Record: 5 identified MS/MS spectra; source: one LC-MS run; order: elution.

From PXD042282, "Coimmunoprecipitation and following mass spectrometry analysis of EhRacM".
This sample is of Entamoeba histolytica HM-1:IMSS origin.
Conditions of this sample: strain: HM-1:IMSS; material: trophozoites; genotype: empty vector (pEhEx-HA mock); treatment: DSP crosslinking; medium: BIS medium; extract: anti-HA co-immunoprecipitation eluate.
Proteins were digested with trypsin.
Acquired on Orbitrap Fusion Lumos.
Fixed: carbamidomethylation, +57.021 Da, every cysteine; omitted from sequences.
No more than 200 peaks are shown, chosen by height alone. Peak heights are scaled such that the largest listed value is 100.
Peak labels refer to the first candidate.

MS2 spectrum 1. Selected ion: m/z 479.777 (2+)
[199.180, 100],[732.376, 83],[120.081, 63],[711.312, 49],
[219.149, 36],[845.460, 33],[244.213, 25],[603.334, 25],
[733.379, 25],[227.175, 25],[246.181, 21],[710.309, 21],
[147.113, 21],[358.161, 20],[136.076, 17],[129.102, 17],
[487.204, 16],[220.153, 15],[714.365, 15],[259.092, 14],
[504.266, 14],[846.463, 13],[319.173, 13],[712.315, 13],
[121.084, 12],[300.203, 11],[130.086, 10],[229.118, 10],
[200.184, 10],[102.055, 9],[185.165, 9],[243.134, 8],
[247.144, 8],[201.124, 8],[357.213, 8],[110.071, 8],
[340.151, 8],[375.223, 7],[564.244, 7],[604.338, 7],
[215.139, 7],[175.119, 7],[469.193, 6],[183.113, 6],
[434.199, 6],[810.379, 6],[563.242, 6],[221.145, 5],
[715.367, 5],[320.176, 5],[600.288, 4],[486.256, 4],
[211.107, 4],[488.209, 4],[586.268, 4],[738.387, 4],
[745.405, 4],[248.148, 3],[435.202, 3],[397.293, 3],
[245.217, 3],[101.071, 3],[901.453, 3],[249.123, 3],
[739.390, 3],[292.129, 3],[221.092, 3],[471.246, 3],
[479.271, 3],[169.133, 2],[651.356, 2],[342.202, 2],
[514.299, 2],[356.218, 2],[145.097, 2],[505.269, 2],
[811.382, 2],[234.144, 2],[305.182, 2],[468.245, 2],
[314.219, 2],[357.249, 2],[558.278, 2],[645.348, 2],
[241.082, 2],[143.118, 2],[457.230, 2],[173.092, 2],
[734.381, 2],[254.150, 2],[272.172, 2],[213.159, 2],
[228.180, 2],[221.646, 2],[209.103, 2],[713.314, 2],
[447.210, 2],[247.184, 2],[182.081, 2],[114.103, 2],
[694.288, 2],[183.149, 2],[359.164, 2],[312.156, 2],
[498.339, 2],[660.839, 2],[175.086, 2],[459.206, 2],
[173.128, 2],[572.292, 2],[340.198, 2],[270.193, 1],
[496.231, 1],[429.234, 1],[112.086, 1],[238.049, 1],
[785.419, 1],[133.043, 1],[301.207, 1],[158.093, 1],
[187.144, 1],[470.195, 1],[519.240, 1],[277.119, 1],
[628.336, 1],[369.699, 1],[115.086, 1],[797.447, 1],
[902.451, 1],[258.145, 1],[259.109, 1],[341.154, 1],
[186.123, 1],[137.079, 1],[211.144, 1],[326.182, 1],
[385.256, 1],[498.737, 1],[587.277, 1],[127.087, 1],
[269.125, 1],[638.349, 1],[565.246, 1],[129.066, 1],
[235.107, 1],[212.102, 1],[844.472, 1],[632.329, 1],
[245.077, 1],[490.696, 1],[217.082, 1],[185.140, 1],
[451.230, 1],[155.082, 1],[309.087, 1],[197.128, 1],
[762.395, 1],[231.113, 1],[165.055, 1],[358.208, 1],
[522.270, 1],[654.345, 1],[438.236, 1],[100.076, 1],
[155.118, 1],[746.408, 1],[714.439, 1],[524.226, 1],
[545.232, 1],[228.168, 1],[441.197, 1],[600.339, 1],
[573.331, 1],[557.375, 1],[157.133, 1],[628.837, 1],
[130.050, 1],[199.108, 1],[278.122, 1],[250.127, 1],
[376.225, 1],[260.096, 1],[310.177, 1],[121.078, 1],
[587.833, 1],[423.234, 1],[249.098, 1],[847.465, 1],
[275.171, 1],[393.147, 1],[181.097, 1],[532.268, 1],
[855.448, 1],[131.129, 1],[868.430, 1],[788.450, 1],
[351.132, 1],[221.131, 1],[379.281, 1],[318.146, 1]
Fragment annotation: 147.113 (y1 +K) | 246.181 (y2 +V) | 375.223 (y3 +E) | 504.266 (y4 +E) | 603.334 (y5 +V) | 732.376 (y6 +E) | 845.460 (y7 +L) | 423.234 (y7++) | 227.175 (b2 +LL) | 356.218 (b3 +E) | 129.102 (y1-H2O) | 130.086 (y1-NH3) | 228.168 (y2-H2O) | 357.213 (y3-H2O) | 486.256 (y4-H2O) | 714.365 (y6-H2O) | 199.180 (a2) | 201.124 (int EV-CO) | 211.107 (int EV-H2O) | 215.139 (int LE-CO) | 229.118 (int EV) | 241.082 (int EE-H2O) | 243.134 (int LE) | 259.092 (int EE) | 340.151 (int EVE-H2O) | 342.202 (int LEV) | 358.161 (int EVE) | 457.230 (int VEEV) | 471.246 (int LEVE) | 487.204 (int EVEE) | 102.055 (imm E) | 200.184 (a2 iso1) | 228.180 (b2 iso1) | 247.184 (y2 iso1) | 260.096 (int EE iso1) | 341.154 (int EVE-H2O iso1) | 359.164 (int EVE iso1) | 376.225 (y3 iso1) | 488.209 (int EVEE iso1) | 505.269 (y4 iso1) | 604.338 (y5 iso1) | 715.367 (y6-H2O iso1) | 733.379 (y6 iso1) | 734.381 (y6 iso2) | 846.463 (y7 iso1) | 847.465 (y7 iso2)
Likeliest peptide: LLEVEEVK (confident)
Elemental formula: C43H75N9O15 | Calculated mass: 957.5383 Da | Matched intensity: 51% | Bond coverage: 7 of 7 | Taxon: Entamoeba histolytica
Likely interfering peptide: FVFEDGSR [z=2] - 175.119 (y1) | 247.144 (b2) | 319.173 (y3) | 434.199 (y4) | 563.242 (y5) | 710.309 (y6)

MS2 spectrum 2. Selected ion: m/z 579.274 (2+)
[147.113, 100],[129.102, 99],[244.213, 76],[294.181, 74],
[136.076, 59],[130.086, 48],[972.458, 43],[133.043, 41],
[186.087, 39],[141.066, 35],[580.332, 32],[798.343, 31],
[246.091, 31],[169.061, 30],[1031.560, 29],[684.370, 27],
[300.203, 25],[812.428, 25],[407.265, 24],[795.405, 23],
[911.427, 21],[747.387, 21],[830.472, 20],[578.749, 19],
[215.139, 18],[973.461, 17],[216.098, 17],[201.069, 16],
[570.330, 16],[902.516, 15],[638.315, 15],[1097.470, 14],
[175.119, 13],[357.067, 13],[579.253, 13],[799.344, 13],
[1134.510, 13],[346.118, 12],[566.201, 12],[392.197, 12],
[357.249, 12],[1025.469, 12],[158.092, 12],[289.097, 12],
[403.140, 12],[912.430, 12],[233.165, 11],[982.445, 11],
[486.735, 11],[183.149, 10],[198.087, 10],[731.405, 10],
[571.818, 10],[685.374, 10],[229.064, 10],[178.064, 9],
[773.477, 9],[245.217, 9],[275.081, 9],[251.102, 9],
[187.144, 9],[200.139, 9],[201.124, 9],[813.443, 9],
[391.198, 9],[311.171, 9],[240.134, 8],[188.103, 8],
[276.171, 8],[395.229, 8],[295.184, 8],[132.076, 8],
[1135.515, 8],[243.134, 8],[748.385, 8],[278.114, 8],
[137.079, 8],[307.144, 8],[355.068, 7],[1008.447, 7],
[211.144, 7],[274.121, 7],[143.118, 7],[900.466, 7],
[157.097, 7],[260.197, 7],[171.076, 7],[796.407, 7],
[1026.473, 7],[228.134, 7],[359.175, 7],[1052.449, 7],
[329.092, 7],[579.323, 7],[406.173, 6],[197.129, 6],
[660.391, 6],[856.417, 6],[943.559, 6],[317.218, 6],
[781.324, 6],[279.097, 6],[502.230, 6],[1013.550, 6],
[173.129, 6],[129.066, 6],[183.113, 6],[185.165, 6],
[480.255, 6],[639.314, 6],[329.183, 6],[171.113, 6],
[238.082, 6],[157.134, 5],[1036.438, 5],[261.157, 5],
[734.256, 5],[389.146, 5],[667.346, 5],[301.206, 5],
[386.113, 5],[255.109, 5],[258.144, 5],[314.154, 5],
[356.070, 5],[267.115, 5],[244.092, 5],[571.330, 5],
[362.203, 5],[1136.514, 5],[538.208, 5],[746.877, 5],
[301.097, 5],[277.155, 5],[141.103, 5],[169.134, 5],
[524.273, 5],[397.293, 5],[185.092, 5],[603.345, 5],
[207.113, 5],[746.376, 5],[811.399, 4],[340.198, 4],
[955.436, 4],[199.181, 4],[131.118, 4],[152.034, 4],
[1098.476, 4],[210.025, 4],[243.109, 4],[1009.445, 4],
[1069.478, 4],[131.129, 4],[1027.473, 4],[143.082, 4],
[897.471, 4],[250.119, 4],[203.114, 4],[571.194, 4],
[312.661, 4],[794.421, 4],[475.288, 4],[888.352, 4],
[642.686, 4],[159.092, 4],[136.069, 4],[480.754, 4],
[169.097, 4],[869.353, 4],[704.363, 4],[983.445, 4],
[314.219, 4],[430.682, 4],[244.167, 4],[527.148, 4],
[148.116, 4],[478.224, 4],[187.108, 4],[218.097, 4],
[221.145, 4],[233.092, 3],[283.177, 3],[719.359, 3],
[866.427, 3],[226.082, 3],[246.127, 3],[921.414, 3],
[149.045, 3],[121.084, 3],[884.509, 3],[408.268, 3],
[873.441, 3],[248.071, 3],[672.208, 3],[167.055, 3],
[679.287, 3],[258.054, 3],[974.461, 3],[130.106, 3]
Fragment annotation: 147.113 (y1 +K) | 294.181 (y2 +F) | 407.265 (y3 +L) | 570.330 (y4 +Y) | 684.370 (y5 +N) | 812.428 (y6 +Q) | 972.458 (y7 +C) | 486.735 (y7++) | 186.087 (b2 +AN) | 346.118 (b3 +C) | 129.102 (y1-H2O) | 130.086 (y1-NH3) | 276.171 (y2-H2O) | 277.155 (y2-NH3) | 667.346 (y5-NH3) | 795.405 (y6-NH3) | 955.436 (y7-NH3) | 478.224 (y7-NH3++) | 1069.478 (y8-NH3) | 169.061 (b2-NH3) | 329.092 (b3-NH3) | 571.194 (b5-NH3) | 734.256 (b6-NH3) | 158.092 (a2) | 391.198 (int NYL) | 403.140 (int NCQ) | 406.173 (int QNY) | 566.201 (int CQNY) | 133.043 (imm C(cam)) | 136.076 (imm Y) | 130.106 (y1-H2O iso1) | 137.079 (imm Y iso1) | 148.116 (y1 iso1) | 295.184 (y2 iso1) | 408.268 (y3 iso1) | 571.330 (y4 iso1) | 685.374 (y5 iso1) | 796.407 (y6-NH3 iso1) | 973.461 (y7 iso1) | 974.461 (y7 iso2)
Likeliest peptide: ANCQNYLFK (confident)
Elemental formula: C51H76N14O15S | Calculated mass: 1156.5335 Da | Matched intensity: 39% | Bond coverage: 7 of 8 | Taxon: Entamoeba histolytica

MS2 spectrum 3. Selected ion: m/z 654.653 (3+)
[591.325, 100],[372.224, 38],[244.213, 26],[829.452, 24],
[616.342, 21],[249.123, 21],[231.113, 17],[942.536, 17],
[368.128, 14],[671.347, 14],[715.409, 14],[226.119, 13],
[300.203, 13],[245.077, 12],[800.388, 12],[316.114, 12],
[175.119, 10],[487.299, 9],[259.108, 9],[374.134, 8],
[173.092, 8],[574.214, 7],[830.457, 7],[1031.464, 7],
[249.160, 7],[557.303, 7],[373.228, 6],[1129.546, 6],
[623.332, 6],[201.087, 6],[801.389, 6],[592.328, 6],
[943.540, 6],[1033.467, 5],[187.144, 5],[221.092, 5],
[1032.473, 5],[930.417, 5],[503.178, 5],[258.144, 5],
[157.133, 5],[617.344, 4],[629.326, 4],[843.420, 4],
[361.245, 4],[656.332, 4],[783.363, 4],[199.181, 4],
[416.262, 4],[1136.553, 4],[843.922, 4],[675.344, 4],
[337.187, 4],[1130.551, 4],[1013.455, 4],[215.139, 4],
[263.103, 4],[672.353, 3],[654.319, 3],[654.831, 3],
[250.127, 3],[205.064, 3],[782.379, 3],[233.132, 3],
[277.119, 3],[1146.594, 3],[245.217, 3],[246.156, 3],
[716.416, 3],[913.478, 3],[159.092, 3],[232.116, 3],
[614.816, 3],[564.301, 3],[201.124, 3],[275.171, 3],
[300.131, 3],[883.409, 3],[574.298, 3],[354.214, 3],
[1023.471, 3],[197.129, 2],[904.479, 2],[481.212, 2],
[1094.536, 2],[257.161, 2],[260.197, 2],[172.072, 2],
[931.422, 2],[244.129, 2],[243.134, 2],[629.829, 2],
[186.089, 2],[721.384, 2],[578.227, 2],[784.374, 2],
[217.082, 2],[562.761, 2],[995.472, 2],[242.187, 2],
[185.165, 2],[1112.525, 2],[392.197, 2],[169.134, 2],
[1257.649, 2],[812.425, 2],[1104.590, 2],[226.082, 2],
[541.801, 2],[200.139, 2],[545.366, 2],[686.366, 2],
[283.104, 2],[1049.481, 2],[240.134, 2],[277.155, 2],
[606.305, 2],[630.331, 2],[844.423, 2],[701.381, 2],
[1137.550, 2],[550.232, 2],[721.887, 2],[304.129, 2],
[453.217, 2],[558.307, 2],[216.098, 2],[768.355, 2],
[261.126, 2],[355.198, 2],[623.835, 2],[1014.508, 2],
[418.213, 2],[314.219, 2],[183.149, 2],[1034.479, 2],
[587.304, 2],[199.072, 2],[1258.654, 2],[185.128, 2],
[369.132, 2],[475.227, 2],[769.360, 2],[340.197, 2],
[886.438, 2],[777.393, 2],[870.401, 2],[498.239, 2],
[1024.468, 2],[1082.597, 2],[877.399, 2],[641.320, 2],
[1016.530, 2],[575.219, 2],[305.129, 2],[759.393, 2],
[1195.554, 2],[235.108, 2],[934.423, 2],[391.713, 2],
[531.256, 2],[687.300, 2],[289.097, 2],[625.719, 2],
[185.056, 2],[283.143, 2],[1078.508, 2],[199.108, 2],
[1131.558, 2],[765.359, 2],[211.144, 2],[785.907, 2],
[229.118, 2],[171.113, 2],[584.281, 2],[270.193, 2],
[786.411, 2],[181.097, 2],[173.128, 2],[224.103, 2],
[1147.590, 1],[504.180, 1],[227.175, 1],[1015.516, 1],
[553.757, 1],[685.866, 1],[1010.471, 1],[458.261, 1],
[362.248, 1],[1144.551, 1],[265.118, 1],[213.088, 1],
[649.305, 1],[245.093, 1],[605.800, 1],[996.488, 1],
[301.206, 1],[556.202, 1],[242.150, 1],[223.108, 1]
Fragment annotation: 275.171 (y2 +QK) | 372.224 (y3 +P) | 557.303 (y5 +GQ) | 671.347 (y6 +N) | 800.388 (y7 +E) | 913.478 (y8 +L) | 1129.546 (y10 +DT) | 1257.649 (y11 +K) | 629.326 (y11++) | 685.866 (y12++ +L) | 721.384 (y13++ +A) | 785.907 (y14++ +E) | 843.420 (y15++ +D) | 277.119 (b2 +EF) | 1049.481 (b9) | 257.161 (y2-H2O) | 258.144 (y2-NH3) | 354.214 (y3-H2O) | 355.198 (y3-NH3) | 782.379 (y7-H2O) | 783.363 (y7-NH3) | 1112.525 (y10-NH3) | 777.393 (y14-NH3++) | 259.108 (b2-H2O) | 374.134 (b3-H2O) | 503.178 (b4-H2O) | 574.214 (b5-H2O) | 687.300 (b6-H2O) | 930.417 (b8-H2O) | 1031.464 (b9-H2O) | 1144.551 (b10-H2O) | 249.123 (a2) | 300.131 (int NGQ) | 316.114 (int DEA) | 458.261 (int LKDT) | 250.127 (a2 iso1) | 373.228 (y3 iso1) | 504.180 (b4-H2O iso1) | 558.307 (y5 iso1) | 575.219 (b5-H2O iso1) | 629.829 (y11++ iso1) | 630.331 (y11++ iso2) | 672.353 (y6 iso1) | 686.366 (y12++ iso1) | 721.887 (y13++ iso1) | 784.374 (y7-NH3 iso1) | 786.411 (y14++ iso1) | 801.389 (y7 iso1) | 843.922 (y15++ iso1) | 844.423 (y15++ iso2) | 931.422 (b8-H2O iso1) | 1032.473 (b9-H2O iso1) | 1130.551 (y10 iso1) | 1131.558 (y10 iso2) | 1258.654 (y11 iso1)
Likeliest peptide: EFDEALKDTLENGQPQK (confident)
Elemental formula: C84H132N22O32 | Calculated mass: 1960.9378 Da | Matched intensity: 30% | Bond coverage: 12 of 16 | Taxon: Entamoeba histolytica

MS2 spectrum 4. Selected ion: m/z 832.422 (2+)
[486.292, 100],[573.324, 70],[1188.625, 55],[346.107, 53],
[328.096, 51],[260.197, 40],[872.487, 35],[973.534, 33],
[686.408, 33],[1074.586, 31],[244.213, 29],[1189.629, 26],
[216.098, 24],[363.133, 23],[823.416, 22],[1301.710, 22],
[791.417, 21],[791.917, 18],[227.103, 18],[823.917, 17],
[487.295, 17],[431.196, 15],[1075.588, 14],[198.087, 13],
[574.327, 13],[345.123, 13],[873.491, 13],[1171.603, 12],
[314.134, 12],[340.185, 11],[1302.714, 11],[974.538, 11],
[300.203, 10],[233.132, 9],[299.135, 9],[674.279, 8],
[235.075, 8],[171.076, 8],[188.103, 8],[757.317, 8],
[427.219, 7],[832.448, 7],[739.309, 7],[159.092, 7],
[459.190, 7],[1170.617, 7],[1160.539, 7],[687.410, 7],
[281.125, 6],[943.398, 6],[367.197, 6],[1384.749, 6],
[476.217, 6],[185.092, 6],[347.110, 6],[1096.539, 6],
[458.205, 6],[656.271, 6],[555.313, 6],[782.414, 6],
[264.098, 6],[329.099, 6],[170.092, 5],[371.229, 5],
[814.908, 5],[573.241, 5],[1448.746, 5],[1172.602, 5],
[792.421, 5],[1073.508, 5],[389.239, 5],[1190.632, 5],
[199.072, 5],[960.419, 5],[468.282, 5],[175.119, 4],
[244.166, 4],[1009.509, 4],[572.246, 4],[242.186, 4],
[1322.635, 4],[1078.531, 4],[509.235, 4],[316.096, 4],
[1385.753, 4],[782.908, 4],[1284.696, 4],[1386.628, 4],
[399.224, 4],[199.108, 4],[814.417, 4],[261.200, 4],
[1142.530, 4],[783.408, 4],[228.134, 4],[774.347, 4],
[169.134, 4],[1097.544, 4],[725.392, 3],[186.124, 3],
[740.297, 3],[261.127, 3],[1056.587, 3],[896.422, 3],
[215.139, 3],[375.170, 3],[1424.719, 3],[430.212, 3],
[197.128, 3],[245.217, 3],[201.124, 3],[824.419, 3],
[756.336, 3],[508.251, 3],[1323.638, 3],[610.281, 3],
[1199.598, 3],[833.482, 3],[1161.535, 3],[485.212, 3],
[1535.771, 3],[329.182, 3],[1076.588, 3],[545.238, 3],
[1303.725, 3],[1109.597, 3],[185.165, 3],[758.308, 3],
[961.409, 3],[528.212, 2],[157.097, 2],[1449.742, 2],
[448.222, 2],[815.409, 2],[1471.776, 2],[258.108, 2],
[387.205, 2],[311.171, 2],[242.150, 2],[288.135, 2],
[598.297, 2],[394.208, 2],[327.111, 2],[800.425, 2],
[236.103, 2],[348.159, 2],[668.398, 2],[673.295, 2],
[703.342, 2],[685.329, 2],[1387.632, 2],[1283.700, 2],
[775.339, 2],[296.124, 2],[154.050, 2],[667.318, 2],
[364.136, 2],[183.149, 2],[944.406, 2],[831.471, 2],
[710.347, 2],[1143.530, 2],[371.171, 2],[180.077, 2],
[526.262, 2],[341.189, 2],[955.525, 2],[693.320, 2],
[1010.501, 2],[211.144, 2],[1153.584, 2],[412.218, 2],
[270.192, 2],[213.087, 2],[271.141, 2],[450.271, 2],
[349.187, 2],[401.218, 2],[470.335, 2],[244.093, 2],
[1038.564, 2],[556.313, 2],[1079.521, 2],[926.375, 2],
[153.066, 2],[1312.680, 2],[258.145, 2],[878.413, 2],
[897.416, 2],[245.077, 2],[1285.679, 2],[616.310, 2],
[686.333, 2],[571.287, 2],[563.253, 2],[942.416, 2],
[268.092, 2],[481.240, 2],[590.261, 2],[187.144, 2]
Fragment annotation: 260.197 (y2 +LK) | 389.239 (y3 +E) | 486.292 (y4 +P) | 573.324 (y5 +S) | 686.408 (y6 +L) | 872.487 (y7 +W) | 973.534 (y8 +T) | 1074.586 (y9 +T) | 1188.625 (y10 +N) | 1301.710 (y11 +I) | 1448.746 (y12 +M(ox)) | 1535.771 (y13 +S) | 216.098 (b2 +QS) | 363.133 (b3 +M(ox)) | 476.217 (b4 +I) | 590.261 (b5 +N) | 242.186 (y2-H2O) | 371.229 (y3-H2O) | 468.282 (y4-H2O) | 555.313 (y5-H2O) | 668.398 (y6-H2O) | 955.525 (y8-H2O) | 1170.617 (y10-H2O) | 1171.603 (y10-NH3) | 1283.700 (y11-H2O) | 1384.749 (y12-CH4SO) | 1471.776 (y13-CH4SO) | 198.087 (b2-H2O) | 199.072 (b2-NH3) | 299.135 (b3-CH4SO) | 345.123 (b3-H2O) | 346.107 (b3-NH3) | 412.218 (b4-CH4SO) | 458.205 (b4-H2O) | 459.190 (b4-NH3) | 526.262 (b5-CH4SO) | 572.246 (b5-H2O) | 673.295 (b6-H2O) | 674.279 (b6-NH3) | 774.347 (b7-H2O) | 960.419 (b8-H2O) | 961.409 (b8-NH3) | 1073.508 (b9-H2O) | 1160.539 (b10-H2O) | 1386.628 (b12-H2O) | 188.103 (a2) | 448.222 (a4) | 800.425 (p-CH4SO++) | 823.416 (p-H2O++) | 157.097 (int SP-CO) | 185.092 (int SP) | 199.108 (int PE-CO) | 201.124 (int LS) | 227.103 (int PE) | 228.134 (int IN) | 233.132 (int M(ox)I-CO) | 235.075 (int SM(ox)) | 261.127 (int M(ox)I) | 288.135 (int TW) | 296.124 (int SPE-H2O) | 311.171 (int INT-H2O) | 314.134 (int SPE) | 329.182 (int INT) | 340.185 (int PEL) | 348.159 (int SM(ox)I) | 375.170 (int M(ox)IN) | 387.205 (int WLS) | 401.218 (int TWL) | 427.219 (int LSPE) | 159.092 (imm W) | 261.200 (y2 iso1) | 341.189 (int PEL iso1) | 347.110 (b3-NH3 iso1) | 364.136 (b3 iso1) | 487.295 (y4 iso1) | 556.313 (y5-H2O iso1) | 574.327 (y5 iso1) | 687.410 (y6 iso1) | 823.917 (p-H2O++ iso1) | 824.419 (p-H2O++ iso2) | 873.491 (y7 iso1) | 974.538 (y8 iso1) | 1075.588 (y9 iso1) | 1076.588 (y9 iso2) | 1161.535 (b10-H2O iso1) | 1172.602 (y10-NH3 iso1) | 1189.629 (y10 iso1) | 1190.632 (y10 iso2) | 1302.714 (y11 iso1) | 1303.725 (y11 iso2) | 1385.753 (y12-CH4SO iso1) | 1387.632 (b12-H2O iso1) | 1449.742 (y12 iso1)
Likeliest peptide: QSM(ox)INTTWLSPELK (confident)
Elemental formula: C73H118N18O24S | Calculated mass: 1662.8287 Da | Matched intensity: 69% | Bond coverage: 12 of 13 | Taxon: Entamoeba histolytica

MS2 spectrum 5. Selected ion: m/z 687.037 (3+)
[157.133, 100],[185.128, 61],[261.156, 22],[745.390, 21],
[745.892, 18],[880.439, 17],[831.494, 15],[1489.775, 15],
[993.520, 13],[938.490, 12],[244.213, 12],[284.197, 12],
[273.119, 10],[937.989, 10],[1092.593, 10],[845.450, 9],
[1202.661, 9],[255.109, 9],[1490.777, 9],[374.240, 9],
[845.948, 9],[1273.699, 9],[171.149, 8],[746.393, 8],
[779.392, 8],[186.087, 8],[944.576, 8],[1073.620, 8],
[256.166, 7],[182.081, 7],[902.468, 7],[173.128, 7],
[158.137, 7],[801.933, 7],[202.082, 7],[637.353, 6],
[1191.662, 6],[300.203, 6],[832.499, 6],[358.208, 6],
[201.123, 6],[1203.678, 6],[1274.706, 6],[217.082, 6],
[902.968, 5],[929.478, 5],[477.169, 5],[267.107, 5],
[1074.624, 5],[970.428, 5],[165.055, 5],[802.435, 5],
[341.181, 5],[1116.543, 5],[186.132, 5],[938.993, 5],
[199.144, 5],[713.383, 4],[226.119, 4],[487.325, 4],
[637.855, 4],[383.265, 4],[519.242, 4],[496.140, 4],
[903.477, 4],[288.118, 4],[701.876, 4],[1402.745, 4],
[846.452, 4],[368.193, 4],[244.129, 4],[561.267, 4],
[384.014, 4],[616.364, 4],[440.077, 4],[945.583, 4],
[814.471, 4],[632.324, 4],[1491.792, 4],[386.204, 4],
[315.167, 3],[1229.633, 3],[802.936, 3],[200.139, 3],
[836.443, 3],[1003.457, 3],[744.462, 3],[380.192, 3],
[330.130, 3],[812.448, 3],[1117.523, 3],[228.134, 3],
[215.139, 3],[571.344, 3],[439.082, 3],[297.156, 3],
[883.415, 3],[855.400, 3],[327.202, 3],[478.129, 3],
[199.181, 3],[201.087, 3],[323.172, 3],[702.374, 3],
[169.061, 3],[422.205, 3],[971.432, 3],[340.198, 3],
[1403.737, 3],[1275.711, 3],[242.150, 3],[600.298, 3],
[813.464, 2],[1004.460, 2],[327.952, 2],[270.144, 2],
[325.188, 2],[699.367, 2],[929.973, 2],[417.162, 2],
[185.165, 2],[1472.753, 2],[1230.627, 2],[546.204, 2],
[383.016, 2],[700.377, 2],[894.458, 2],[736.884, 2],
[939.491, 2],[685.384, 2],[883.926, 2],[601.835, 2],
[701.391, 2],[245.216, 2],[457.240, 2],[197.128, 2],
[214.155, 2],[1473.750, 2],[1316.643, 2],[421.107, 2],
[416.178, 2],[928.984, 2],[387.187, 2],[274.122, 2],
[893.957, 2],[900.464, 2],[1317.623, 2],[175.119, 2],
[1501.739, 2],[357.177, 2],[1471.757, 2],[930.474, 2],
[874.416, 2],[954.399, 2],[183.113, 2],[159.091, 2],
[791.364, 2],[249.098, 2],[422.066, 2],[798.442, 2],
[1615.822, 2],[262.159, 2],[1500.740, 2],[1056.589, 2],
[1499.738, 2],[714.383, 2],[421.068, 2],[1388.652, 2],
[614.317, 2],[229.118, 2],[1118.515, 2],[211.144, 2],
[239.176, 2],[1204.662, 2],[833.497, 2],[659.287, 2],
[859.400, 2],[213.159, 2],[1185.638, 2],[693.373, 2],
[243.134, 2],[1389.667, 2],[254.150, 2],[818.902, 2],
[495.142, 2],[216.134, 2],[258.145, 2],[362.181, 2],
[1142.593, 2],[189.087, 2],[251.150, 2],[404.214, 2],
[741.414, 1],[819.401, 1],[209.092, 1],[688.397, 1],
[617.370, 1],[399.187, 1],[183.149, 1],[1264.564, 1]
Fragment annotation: 261.156 (y2 +NK) | 374.240 (y3 +I) | 487.325 (y4 +I) | 616.364 (y5 +E) | 744.462 (y6 +K) | 831.494 (y7 +S) | 944.576 (y8 +I) | 1073.620 (y9 +E) | 1202.661 (y10 +E) | 601.835 (y10++) | 1273.699 (y11 +A) | 637.353 (y11++) | 1402.745 (y12 +E) | 701.876 (y12++) | 1489.775 (y13 +S) | 745.390 (y13++) | 801.933 (y14++ +I) | 845.450 (y15++ +S) | 902.468 (y16++ +N) | 937.989 (y17++ +A) | 185.128 (b2 +AL) | 256.166 (b3 +A) | 457.240 (b5 +NS) | 244.129 (y2-NH3) | 814.471 (y7-NH3) | 1056.589 (y9-NH3) | 1185.638 (y10-NH3) | 1471.757 (y13-H2O) | 1472.753 (y13-NH3) | 736.884 (y13-NH3++) | 836.443 (y15-H2O++) | 893.957 (y16-NH3++) | 928.984 (y17-H2O++) | 929.478 (y17-NH3++) | 157.133 (a2) | 173.128 (int SI-CO) | 183.113 (int SI-H2O) | 186.087 (int AN) | 189.087 (int SE-CO) | 200.139 (int IN-CO) | 201.087 (int EA) | 201.123 (int SI) | 202.082 (int NS) | 215.139 (int EI-CO) | 216.134 (int SK) | 217.082 (int SE) | 228.134 (int IN) | 243.134 (int EI) | 255.109 (int ANS-H2O) | 258.145 (int KE) | 273.119 (int ANS) | 288.118 (int SEA) | 297.156 (int NSI-H2O) | 315.167 (int NSI) | 330.130 (int EAE) | 386.204 (int LANS) | 417.162 (int SEAE) | 158.137 (a2 iso1) | 186.132 (b2 iso1) | 262.159 (y2 iso1) | 274.122 (int ANS iso1) | 617.370 (y5 iso1) | 637.855 (y11++ iso1) | 702.374 (y12++ iso1) | 745.892 (y13++ iso1) | 746.393 (y13++ iso2) | 802.435 (y14++ iso1) | 802.936 (y14++ iso2) | 832.499 (y7 iso1) | 833.497 (y7 iso2) | 845.948 (y15++ iso1) | 846.452 (y15++ iso2) | 894.458 (y16-NH3++ iso1) | 902.968 (y16++ iso1) | 903.477 (y16++ iso2) | 929.973 (y17-NH3++ iso1) | 930.474 (y17-NH3++ iso2) | 938.490 (y17++ iso1) | 938.993 (y17++ iso2) | 939.491 (y17++ iso3) | 945.583 (y8 iso1) | 1074.624 (y9 iso1) | 1274.706 (y11 iso1) | 1275.711 (y11 iso2) | 1403.737 (y12 iso1) | 1473.750 (y13-NH3 iso1) | 1490.777 (y13 iso1) | 1491.792 (y13 iso2)
Likeliest peptide: ALANSISEAEEISKEIINK (confident)
Elemental formula: C88H151N23O33 | Calculated mass: 2058.0845 Da | Matched intensity: 63% | Bond coverage: 16 of 18 | Taxon: Entamoeba histolytica